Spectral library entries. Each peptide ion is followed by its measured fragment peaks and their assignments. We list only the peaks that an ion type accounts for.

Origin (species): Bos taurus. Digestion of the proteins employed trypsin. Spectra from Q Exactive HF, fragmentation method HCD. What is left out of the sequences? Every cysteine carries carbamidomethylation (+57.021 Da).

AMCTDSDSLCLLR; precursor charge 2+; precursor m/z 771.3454
133.043	68	C(cam) immonium
175.090	64	a2
175.119	78	y1
203.084	27	b2
262.088	18	CT internal
363.116	21	b3
561.314	30	y4
674.403	20	y5
761.429	58	y6
876.464	31	y7
963.491	70	y8
1078.516	94	y9
1179.565	100	y10
1339.594	53	y11
Confidence: almost certain, 99%

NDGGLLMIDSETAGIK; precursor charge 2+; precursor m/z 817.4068
147.113	15	y1
230.076	39	b2
327.093	16	b4-NH3
344.120	61	b4
429.208	27	a5
440.178	19	b5-NH3
457.202	27	b5
489.301	19	y5
705.376	29	y7
820.404	52	y8
933.487	69	y9
1064.527	100	y10
1177.615	75	y11
Confidence: almost certain, 99%